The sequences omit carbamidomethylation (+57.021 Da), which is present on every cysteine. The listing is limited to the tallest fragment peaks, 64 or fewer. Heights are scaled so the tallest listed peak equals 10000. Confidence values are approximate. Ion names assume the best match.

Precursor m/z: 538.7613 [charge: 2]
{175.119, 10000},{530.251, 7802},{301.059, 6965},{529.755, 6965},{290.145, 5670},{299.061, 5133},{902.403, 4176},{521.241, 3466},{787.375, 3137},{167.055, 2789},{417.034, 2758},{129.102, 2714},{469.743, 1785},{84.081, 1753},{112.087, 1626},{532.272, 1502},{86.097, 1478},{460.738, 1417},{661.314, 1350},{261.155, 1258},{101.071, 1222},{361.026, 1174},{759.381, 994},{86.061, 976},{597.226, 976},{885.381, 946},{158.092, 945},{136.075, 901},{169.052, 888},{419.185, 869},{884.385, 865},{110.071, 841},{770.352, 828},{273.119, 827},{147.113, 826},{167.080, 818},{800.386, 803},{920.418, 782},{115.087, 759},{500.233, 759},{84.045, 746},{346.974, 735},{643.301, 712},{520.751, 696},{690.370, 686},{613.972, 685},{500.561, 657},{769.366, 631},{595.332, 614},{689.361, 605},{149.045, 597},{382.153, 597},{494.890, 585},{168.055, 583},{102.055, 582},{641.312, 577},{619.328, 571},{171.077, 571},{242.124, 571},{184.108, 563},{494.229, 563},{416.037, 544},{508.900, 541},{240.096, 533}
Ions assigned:
ion	m/z
y1 +R	175.119
y2 +D	290.145
y3 +E	419.185
y4 +L	532.272
y5 +E	661.314
b6	787.375
b7 +D	902.403
y1-NH3	158.092
y2-NH3	273.119
y5-H2O	643.301
y6-NH3	800.386
b5-NH3	641.312
b6-H2O	769.366
b6-NH3	770.352
b7-H2O	884.385
b7-NH3	885.381
a1	101.071
a6	759.381
precursor-H2O++	529.755
precursor-NH3++	530.251
immonium E-H2O	84.045
immonium L/I	86.097
immonium E	102.055
immonium R-NH3	112.087
Top candidate: QMRELEDR (99%)
PTMs: none | Formula: C42H73N15O16S | Theoretical neutral mass: 1075.5080 Da | Intensity explained: 52% | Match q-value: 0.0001 | Protein match: Desmin (DES, P17661) | Position in protein: 348-355 | Protein's organism: Homo sapiens

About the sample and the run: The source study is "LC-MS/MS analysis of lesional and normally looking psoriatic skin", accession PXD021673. The biological material was derived from Homo sapiens. The peptides come from proteins digested with trypsin. Fragmentation was carried out by HCD, with Q Exactive as the instrument.